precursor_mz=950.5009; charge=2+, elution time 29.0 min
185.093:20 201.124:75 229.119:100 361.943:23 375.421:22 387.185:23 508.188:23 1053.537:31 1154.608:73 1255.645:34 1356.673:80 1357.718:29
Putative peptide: EVITTTTTTTTTTTSAAAK
ID confidence: good, 90%
Not ruled out: none in contention
Mods: none
Formula: C78H138N20O34
Calculated mass: 1898.9684 Da
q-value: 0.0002
Precursor neutral mass: 1898.987 Da
Assignments: b2 at 229.119; y14 at 1356.673; a2 at 201.124; y12 at 1154.608; y13 at 1255.645; y11 at 1053.537

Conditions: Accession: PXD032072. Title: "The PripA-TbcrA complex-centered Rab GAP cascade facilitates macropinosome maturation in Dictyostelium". The sample was taken from Dictyostelium discoideum. Proteolysis: trypsin. The instrument in this experiment was Q Exactive; ions were fragmented by HCD.